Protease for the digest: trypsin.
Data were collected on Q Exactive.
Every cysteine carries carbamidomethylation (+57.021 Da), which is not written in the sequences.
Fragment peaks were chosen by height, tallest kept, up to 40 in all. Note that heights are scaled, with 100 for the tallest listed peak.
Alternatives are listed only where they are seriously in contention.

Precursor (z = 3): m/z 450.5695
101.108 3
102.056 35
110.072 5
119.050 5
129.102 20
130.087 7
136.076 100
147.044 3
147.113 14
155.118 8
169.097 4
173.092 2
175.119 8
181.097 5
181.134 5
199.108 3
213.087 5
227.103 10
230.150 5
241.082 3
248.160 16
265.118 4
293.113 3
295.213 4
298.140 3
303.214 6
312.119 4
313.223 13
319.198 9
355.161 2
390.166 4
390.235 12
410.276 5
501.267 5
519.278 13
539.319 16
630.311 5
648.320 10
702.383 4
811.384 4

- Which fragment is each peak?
  136.076 [imm. Y], 102.056 [imm. E], 129.102 [y1-H2O], 539.319 [b5], 248.160 [y2], 147.113 [y1], 313.223 [b3], 519.278 [y5], 390.235 [y4], 648.320 [y6], 227.103 [PE internal], 319.198 [y3], 130.087 [y1-NH3], 501.267 [y5-H2O], 630.311 [y6-H2O], 410.276 [b4], 230.150 [y2-H2O], 811.384 [y7], 295.213 [b3-H2O], 702.383 [b6], 169.097 [AP internal], 265.118 [EY-CO internal], 390.166 [PEY internal], 199.108 [PE-CO internal], 293.113 [EY internal], 101.108 [a1], 298.140 [APE internal], 173.092 [AT internal]

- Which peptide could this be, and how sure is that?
  KLAPEYEEAATK
Reliability: 99%
Alternatives: none

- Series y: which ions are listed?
  y1, y2, y3, y4, y5, y6 and y7.